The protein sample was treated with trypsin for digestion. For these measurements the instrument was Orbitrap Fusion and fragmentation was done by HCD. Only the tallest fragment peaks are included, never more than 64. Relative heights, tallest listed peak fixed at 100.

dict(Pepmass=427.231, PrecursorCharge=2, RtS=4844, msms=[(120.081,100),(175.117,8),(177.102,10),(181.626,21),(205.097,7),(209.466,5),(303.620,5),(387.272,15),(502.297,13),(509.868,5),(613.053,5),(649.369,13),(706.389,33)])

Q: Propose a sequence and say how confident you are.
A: FGFDLVR
Assignment confidence: secure
Other possibilities: none

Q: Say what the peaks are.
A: {"immonium F": 120.081, "y1": 175.117, "a2": 177.102, "b2": 205.097, "y3": 387.272, "y4": 502.297, "y5": 649.369, "y6": 706.389}

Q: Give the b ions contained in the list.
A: b2.

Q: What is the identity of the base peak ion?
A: m/z 120.081 represents immonium F, namely the immonium ion of phenylalanine.

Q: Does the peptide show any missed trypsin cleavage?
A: There are none.

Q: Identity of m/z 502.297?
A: m/z 502.297 represents y4, namely the last 4 residues (DLVR), charge 1+.